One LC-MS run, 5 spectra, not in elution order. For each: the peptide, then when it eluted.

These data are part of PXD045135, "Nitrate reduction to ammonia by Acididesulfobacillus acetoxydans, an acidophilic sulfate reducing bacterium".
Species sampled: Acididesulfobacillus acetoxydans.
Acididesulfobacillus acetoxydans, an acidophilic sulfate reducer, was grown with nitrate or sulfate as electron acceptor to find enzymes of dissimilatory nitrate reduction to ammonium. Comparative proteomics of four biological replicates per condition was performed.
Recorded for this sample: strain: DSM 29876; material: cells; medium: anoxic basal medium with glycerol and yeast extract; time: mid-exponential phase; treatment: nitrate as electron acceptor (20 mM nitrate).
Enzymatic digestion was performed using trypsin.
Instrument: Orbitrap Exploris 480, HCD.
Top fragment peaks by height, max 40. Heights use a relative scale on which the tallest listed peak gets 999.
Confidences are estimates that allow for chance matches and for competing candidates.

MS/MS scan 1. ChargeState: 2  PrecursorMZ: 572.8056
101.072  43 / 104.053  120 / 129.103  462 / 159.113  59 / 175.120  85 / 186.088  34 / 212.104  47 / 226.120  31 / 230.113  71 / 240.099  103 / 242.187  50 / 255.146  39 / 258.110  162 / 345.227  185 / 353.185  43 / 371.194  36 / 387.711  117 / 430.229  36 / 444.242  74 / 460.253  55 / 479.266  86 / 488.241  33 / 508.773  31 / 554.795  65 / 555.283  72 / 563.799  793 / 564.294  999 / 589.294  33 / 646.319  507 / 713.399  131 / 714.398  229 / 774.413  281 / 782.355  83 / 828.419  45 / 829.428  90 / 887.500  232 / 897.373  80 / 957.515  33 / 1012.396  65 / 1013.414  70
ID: QEIKGEDGLR, near certain, 99%
Peak labels: 175.120 is y(1), 345.227 is y(3), 460.253 is y(4), 589.294 is y(5), 646.319 is y(6), 774.413 is y(7), 387.711 is y(7)^2+, 887.500 is y(8), 508.773 is y(9)^2+, 258.110 is b(2), 371.194 is b(3), 240.099 is b(2)-18, 353.185 is b(3)-18, 101.072 is a(1), 230.113 is a(2), 563.799 is p-18^2+, 564.294 is p-17^2+, 242.187 is int(IK)
Eluted at 7.6 min

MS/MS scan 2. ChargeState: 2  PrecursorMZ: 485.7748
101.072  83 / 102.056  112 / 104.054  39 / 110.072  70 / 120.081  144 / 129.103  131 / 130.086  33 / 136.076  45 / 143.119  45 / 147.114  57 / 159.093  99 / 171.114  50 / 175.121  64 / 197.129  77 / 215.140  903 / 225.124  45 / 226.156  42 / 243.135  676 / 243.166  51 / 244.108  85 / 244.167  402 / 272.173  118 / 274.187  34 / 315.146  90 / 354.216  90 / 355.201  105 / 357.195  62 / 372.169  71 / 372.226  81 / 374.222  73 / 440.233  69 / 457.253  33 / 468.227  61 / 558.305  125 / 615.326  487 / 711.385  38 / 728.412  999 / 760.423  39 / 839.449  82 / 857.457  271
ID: LELGWQPK, near certain, 99%
Peak labels: 147.114 is y(1), 244.167 is y(2), 372.226 is y(3), 558.305 is y(4), 615.326 is y(5), 728.412 is y(6), 857.457 is y(7), 243.135 is b(2), 129.103 is y(1)-18, 130.086 is y(1)-17, 226.156 is y(2)-18, 354.216 is y(3)-18, 355.201 is y(3)-17, 711.385 is y(6)-17, 839.449 is y(7)-18, 225.124 is b(2)-18, 215.140 is a(2), 143.119 is int(LG-28), 171.114 is int(LG), 244.108 is int(GW), 315.146 is int(WQ), 357.195 is int(LGW), 372.169 is int(GWQ), 101.072 is imm(Q), 102.056 is imm(E), 159.093 is imm(W)
Eluted at 24.2 min

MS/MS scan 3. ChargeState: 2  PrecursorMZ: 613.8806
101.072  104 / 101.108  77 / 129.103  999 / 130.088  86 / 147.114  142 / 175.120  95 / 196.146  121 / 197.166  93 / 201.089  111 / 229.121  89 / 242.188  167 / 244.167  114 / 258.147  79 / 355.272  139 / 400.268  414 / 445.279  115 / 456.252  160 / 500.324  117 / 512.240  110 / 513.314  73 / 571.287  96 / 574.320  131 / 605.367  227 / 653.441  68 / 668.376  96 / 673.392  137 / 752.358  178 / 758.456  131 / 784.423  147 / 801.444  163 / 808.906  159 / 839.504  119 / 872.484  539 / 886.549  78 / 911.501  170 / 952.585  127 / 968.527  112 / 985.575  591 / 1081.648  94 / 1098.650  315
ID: KLIAQVEGLQK, near certain, 99%
Peak labels: 147.114 is y(1), 445.279 is y(4), 574.320 is y(5), 673.392 is y(6), 801.444 is y(7), 872.484 is y(8), 985.575 is y(9), 1098.650 is y(10), 242.188 is b(2), 355.272 is b(3), 653.441 is b(6), 839.504 is b(8), 952.585 is b(9), 129.103 is y(1)-18, 130.088 is y(1)-17, 258.147 is y(2)-17, 784.423 is y(7)-17, 1081.648 is y(10)-17, 101.108 is a(1), 605.367 is p-17^2+, 229.121 is int(VE), 101.072 is imm(Q)
Eluted at 15.7 min

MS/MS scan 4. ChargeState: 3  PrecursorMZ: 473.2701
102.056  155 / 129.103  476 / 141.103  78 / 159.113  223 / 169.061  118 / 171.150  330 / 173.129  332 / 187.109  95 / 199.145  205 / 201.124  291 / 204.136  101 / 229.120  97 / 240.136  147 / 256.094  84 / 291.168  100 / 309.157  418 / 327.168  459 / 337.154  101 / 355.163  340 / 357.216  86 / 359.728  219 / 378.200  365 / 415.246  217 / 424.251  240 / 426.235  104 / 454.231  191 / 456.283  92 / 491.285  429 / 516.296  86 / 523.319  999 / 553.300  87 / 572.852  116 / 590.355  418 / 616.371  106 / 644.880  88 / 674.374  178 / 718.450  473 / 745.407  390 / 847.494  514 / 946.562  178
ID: EGSVVVEKVLSSGK, near certain, 99%
Peak labels: 204.136 is y(2), 291.168 is y(3), 378.200 is y(4), 491.285 is y(5), 590.355 is y(6), 718.450 is y(7), 359.728 is y(7)^2+, 847.494 is y(8), 424.251 is y(8)^2+, 946.562 is y(9), 523.319 is y(10)^2+, 572.852 is y(11)^2+, 616.371 is y(12)^2+, 644.880 is y(13)^2+, 129.103 is y(1)-18, 187.109 is y(2)-17, 415.246 is y(8)-18^2+, 169.061 is b(2)-18, 256.094 is b(3)-18, 355.163 is b(4)-18, 454.231 is b(5)-18, 553.300 is b(6)-18, 102.056 is a(1), 171.150 is int(VV-28), 173.129 is int(LS-28), 199.145 is int(VV), 201.124 is int(LS), 229.120 is int(VE), 357.216 is int(VEK), 456.283 is int(VVEK)
Eluted at 19.6 min

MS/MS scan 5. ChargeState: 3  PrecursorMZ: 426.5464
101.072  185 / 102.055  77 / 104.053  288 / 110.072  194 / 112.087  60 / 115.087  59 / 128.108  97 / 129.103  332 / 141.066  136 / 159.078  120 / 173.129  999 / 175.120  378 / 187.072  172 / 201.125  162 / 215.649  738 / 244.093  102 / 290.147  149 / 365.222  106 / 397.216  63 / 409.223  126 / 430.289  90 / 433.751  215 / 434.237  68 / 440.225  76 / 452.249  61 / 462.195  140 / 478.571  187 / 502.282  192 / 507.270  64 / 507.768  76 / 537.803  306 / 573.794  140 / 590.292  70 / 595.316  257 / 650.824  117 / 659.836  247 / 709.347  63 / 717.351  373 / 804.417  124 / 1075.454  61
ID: MDQVTLKGDDR, near certain, 99%
Peak labels: 175.120 is y(1), 290.147 is y(2), 462.195 is y(4), 590.292 is y(5), 804.417 is y(7), 452.249 is y(8)^2+, 573.794 is y(10)^2+, 507.270 is y(9)-18^2+, 507.768 is y(9)-17^2+, 101.072 is imm(Q), 104.053 is imm(M), 112.087 is imm(R-17)
Eluted at 9.7 min